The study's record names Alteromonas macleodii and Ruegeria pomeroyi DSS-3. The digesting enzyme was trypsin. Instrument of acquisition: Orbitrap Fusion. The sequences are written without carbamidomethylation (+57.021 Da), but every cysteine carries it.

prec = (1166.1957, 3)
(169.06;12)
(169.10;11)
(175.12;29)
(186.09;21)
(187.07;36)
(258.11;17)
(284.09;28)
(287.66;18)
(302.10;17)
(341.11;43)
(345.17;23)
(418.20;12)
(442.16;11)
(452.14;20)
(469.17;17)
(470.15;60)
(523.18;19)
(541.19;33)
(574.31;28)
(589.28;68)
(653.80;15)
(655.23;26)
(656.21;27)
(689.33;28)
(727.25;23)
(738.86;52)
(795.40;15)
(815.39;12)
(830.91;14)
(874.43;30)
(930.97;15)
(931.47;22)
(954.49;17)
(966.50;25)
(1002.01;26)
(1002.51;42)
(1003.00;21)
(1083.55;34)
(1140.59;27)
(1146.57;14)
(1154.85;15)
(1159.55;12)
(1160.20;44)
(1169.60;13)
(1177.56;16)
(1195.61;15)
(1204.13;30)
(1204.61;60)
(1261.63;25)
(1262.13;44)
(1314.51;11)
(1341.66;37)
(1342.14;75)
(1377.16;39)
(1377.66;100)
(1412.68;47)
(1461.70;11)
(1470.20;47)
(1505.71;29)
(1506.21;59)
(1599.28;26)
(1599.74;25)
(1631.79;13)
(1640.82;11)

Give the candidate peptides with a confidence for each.
QGDGEADAACDQLYAALSAIGLEPLYDDRNER - fairly confident, 90%

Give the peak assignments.
175.12  y1 +R
418.20  y3 +NE
574.31  y4 +R
287.66  y4 2+
689.33  y5 +D
345.17  y5 2+
1177.56  y9
589.28  y9 2+
653.80  y10 2+ +E
738.86  y12 2+ +GL
795.40  y13 2+ +I
830.91  y14 2+ +A
874.43  y15 2+ +S
930.97  y16 2+ +L
966.50  y17 2+ +A
1002.01  y18 2+ +A
1083.55  y19 2+ +Y
1204.13  y21 2+ +QL
1261.63  y22 2+ +D
1341.66  y23 2+ +C
1377.16  y24 2+ +A
1412.68  y25 2+ +A
1470.20  y26 2+ +D
1505.71  y27 2+ +A
186.09  b2 +QG
1159.55  y9-H2O
1195.61  y21-NH3 2+
1461.70  y26-NH3 2+
169.06  b2-NH3
284.09  b3-NH3
341.11  b4-NH3
469.17  b5-H2O
470.15  b5-NH3
541.19  b6-NH3
655.23  b7-H2O
656.21  b7-NH3
727.25  b8-NH3
1160.20  p-H2O 3+
187.07  internal GE
258.11  internal GEA
302.10  internal DGE
931.47  y16 2+ iso1
1002.51  y18 2+ iso1
1262.13  y22 2+ iso1
1377.66  y24 2+ iso1
1506.21  y27 2+ iso1

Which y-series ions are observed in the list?
y1, y3, y4, y5, y9, y10, y12, y13, y14, y15, y16, y17, y18, y19, y21, y22, y23, y24, y25, y26 and y27.

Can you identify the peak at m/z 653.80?
m/z 653.80 is due to y10 2+, that is, the last 10 residues (EPLYDDRNER), charge 2+.

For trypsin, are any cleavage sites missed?
1, after R29.

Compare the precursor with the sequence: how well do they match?
Computed m/z 1166.2022, giving -5.6 ppm error.